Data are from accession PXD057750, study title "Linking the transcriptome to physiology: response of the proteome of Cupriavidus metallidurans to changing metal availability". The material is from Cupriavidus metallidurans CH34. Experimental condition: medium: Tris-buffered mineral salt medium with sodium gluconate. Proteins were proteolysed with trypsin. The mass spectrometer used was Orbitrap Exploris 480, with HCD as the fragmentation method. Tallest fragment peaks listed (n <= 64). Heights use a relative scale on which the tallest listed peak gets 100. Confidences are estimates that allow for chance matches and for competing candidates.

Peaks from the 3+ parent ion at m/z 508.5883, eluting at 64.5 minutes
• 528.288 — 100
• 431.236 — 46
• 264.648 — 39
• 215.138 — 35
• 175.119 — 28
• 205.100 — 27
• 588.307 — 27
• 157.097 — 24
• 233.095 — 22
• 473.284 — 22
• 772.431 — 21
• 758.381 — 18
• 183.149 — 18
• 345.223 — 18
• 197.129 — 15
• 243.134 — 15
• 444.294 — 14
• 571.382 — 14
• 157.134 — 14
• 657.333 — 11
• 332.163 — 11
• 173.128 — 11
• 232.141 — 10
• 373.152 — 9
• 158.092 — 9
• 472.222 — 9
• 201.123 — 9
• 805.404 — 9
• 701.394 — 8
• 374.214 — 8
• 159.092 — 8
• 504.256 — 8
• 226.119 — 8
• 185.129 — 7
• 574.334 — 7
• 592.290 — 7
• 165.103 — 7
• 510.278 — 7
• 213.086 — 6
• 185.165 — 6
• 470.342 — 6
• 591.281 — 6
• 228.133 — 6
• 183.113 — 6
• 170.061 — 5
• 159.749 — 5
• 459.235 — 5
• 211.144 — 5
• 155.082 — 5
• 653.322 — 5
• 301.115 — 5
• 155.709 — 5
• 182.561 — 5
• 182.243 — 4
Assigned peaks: 175.119 is y1, 374.214 is y4, 431.236 is y5, 528.288 is y6, 264.648 is y6++, 657.333 is y7, 758.381 is y8, 233.095 is b2, 332.163 is b3, 158.092 is y1-NH3, 205.100 is a2, 155.082 is internal-PG, 157.134 is internal-AI-CO, 185.129 is internal-AI, 197.129 is internal-IT-H2O, 215.138 is internal-IT, 226.119 is internal-PGA
Putative IDs:
- TMVYSAITEPGAGAR, probability 0.99
Chemical formula: C65H106N18O22S | Bonds covered: 8 of 14 | Neutral mass: 1522.743 Da